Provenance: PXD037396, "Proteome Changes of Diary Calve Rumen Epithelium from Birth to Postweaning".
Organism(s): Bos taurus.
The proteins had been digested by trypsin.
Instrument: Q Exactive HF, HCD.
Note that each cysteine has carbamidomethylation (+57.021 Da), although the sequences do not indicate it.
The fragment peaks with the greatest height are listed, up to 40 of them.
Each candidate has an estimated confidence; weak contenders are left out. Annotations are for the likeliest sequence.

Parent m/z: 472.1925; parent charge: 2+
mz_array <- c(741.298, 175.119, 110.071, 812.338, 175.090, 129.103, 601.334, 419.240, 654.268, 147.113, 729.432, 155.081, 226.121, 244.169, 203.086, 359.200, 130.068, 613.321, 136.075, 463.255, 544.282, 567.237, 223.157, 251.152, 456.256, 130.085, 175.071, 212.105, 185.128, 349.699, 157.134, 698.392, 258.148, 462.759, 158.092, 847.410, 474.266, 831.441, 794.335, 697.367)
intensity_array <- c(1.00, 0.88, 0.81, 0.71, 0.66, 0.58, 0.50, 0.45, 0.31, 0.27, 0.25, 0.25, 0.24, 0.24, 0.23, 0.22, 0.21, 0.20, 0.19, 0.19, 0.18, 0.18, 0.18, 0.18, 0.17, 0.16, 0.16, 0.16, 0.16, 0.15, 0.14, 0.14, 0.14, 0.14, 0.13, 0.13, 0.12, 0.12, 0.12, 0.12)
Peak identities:
m/z 175.119: y1
m/z 567.237: y4
m/z 654.268: y5
m/z 741.298: y6
m/z 812.338: y7
m/z 203.086: b2
m/z 158.092: y1-NH3
m/z 175.090: a2
Candidate peptides: {"MASSCMTR": "99%"}
Modifications: only the fixed ones
Monoisotopic mass: 942.3721 Da
Mass error: -1.8 ppm
Matched intensity: 36%
Backbone bonds with an ion: 5 of 7
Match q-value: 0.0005
Protein: Protein NDRG2 (NDRG2, Q3ZBA8)
Position in protein: 303-310
Protein's organism: Bos taurus
Measured neutral mass: 942.370 Da